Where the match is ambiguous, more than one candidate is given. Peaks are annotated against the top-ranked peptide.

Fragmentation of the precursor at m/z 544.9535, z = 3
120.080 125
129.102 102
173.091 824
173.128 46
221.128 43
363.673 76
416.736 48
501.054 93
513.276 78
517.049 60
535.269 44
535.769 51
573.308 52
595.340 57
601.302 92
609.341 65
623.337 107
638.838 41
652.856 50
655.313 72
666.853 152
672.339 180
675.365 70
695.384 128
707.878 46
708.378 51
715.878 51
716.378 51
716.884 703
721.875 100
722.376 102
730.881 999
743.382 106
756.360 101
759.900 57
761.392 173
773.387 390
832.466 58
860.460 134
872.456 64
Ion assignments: 120.080: imm(F), 173.091: y(2), 513.276: b(5), 623.337: b(11)²⁺, 638.838: y(11)²⁺, 655.313: y(6)-NH3, 666.853: b(12)²⁺, 672.339: y(6), 695.384: y(12)²⁺, 721.875: b(13)-H2O²⁺, 722.376: b(13)-H2O²⁺ isotope, 730.881: b(13)²⁺, 743.382: b(7)-H2O, 756.360: y(7)-NH3, 759.900: y(13)²⁺, 761.392: b(7), 773.387: y(7), 832.466: a(8), 860.460: b(8), 872.456: y(8)
Possible sequences:
1. GGELRFTVTQRSQPG 99%
Calculated mass: 1631.8380 Da | Explained intensity: 68% | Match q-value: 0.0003 | Observed mass: 1631.839 Da | Order not shown by the fragments: F6-T7, Q10-R11, P14-G15

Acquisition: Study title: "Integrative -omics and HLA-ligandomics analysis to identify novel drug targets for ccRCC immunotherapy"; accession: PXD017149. This sample is of Homo sapiens origin. Experimental condition: material: tumor tissue; clinical group: clear cell renal cell carcinoma; extract: HLA class II peptides (Tü39 and L243 immunoprecipitation). Digestion enzyme: none used. Acquired on LTQ Orbitrap with HCD.